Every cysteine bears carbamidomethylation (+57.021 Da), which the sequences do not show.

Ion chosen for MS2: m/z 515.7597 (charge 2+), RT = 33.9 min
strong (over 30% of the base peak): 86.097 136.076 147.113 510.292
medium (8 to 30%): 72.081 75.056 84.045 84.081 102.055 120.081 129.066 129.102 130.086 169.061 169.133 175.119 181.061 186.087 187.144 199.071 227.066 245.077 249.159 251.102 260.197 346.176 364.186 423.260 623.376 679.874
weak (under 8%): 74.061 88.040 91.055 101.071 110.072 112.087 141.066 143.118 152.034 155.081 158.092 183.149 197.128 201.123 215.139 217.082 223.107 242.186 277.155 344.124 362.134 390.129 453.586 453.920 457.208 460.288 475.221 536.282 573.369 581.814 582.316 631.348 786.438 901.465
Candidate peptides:
- EDYISYLK (confidence 99%)
Modified residues: none
Matched intensity: 66%
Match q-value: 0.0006
Protein match: Phosphoglucosamine mutase (glmM, L7VRA8)
Position in protein: 158-165
Peak identities: y1 = 147.113 | y2 = 260.197 | y3 = 423.260 | y4 = 510.292 | y5 = 623.376 | y6 = 786.438 | y7 = 901.465 | b2 = 245.077 | y1-H2O = 129.102 | y1-NH3 = 130.086 | y2-H2O = 242.186 | b2-H2O = 227.066 | b3-H2O = 390.129 | a1 = 102.055 | a2 = 217.082 | int. IS = 201.123 | int. SY-CO = 223.107 | int. YI-CO = 249.159 | int. SY = 251.102 | int. YI = 277.155 | int. YIS-H2O = 346.176 | int. YIS = 364.186 | imm. E-H2O = 84.045 | imm. K-NH3 = 84.081 | imm. L/I = 86.097 | imm. D = 88.040 | imm. Y = 136.076

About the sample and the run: The sample: organism: SEM1b microbial consortium (Ruminiclostridium thermocellum, Coprothermobacter proteolyticus, Methanothermobacter thermautotrophicus and others); material: cells from culture; medium: spruce cellulose medium; time: 23 h. Digestion: trypsin. Peptides were fragmented with HCD and the spectra were recorded on Q Exactive.